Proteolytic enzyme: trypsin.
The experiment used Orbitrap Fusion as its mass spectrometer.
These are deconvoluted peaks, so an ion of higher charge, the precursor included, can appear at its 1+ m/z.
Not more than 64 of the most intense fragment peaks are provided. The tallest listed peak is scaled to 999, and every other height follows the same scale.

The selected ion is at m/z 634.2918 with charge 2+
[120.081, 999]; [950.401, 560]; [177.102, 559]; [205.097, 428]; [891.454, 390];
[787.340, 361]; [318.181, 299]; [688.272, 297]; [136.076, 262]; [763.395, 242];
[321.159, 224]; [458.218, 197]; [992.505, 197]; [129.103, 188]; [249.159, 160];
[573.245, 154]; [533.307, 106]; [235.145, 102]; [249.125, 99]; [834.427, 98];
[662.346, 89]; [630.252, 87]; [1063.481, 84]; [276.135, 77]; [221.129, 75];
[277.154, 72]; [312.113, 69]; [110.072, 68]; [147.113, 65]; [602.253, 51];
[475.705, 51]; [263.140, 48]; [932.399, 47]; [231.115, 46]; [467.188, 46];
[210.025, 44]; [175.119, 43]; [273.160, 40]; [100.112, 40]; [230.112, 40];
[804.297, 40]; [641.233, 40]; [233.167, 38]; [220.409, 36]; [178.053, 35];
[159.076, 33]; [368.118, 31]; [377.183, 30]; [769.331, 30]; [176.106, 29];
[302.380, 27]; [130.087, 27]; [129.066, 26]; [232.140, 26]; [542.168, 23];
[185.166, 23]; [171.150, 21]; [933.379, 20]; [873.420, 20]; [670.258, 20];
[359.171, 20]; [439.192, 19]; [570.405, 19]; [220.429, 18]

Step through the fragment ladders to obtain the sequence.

Precursor at m/z 634.2918 and 2+, hence neutral mass 1266.569 Da.

y ions in order from the C-terminus, measured from water plus a proton (19.018):
y1 147.113: +128.095 = K
y(n) 321.159: +174.046 = possibly S + S
y(n) 458.218: +137.059 = H
y(n) 573.245: +115.027 = D
y(n) 688.272: +115.027 = D
y(n) 787.340: +99.068 = V
y(n) 950.401: +163.061 = Y
y(n) 1063.481: +113.080 = L/I
Remainder from the last y ion to MH+: 204.10 = a gap that may be F + G (this step gives no order)

b ladder from the N-terminus, baseline proton = 1.007:
b2 205.097: +204.090 = a gap that may be F + G (this step gives no order)
b3 318.181: +113.084 = L/I

Putting the steps together: [204.090 Da]LYVDDH[174.046 Da]K. This is not a full sequence. Each L may be isoleucine.

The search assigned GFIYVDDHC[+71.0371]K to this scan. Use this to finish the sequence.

204.090 = GF (calculated 204.090)
174.046 = C[+71.0371] (calculated 174.046)
The whole peptide comes to 1266.570 Da, against 1266.569 measured.

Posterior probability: 90%
Explained peaks: 147.11 -> y1, 321.16 -> y2, 458.22 -> y3, 573.25 -> y4, 688.27 -> y5, 787.34 -> y6, 950.40 -> y7, 475.71 -> y7++, 1063.48 -> y8, 205.10 -> b2, 318.18 -> b3, 129.10 -> y1-H2O, 130.09 -> y1-NH3, 670.26 -> y5-H2O, 769.33 -> y6-H2O, 932.40 -> y7-H2O, 933.38 -> y7-NH3, 467.19 -> y7-NH3++, 177.10 -> a2, 235.15 -> int YV-CO, 249.16 -> int IY-CO, 263.14 -> int YV, 277.15 -> int IY, 312.11 -> int HC[+71.0371], 368.12 -> int DDH, 542.17 -> int DDHC[+71.0371], 110.07 -> Imm-H, 120.08 -> Imm-F, 136.08 -> Imm-Y